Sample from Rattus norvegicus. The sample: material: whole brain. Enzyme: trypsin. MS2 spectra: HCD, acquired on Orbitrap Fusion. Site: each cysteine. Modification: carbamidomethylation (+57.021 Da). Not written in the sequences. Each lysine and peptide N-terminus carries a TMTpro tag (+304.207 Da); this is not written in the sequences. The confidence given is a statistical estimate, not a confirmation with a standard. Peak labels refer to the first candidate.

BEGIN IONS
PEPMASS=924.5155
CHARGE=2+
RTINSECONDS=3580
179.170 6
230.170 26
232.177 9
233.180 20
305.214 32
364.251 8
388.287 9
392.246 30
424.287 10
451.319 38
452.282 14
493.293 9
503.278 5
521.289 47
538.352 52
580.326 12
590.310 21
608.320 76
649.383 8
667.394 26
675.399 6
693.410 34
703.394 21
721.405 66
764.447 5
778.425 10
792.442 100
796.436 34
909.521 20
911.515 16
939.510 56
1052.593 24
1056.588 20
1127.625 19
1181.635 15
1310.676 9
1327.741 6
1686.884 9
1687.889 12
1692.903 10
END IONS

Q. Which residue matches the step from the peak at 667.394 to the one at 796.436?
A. Difference 129.042, in line with glutamate (E) (residue mass 129.043).

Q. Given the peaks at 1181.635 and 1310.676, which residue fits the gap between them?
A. The observed gap, 129.041, agrees with the residue mass of glutamate (E), 129.043.

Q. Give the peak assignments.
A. [(305.214, "whole tag"), (364.251, "a1"), (392.246, "b1"), (451.319, "y1"), (493.293, "a2"), (503.278, "b2-H2O"), (521.289, "b2"), (538.352, "y2"), (580.326, "a3"), (590.310, "b3-H2O"), (608.320, "b3"), (649.383, "y3-H2O"), (667.394, "y3"), (693.410, "a4"), (703.394, "b4-H2O"), (721.405, "b4"), (764.447, "a5"), (778.425, "y4-H2O"), (792.442, "b5"), (796.436, "y4"), (909.521, "y5"), (911.515, "a6"), (939.510, "b6"), (1052.593, "b7"), (1056.588, "y6"), (1127.625, "y7"), (1181.635, "b8"), (1310.676, "b9"), (1327.741, "y9")]

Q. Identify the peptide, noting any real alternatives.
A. SESIAFIEESK
Match probability: 0.99

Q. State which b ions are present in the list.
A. b1, b2, b3, b4, b5, b6, b7, b8 and b9.

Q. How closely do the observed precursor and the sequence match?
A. -0.5 ppm, based on a calculated m/z of 924.5159.

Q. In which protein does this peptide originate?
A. Nitric oxide synthase 1 (Nos1, P29476), residues 1410 to 1420; it is shared, with other genes numbering 1.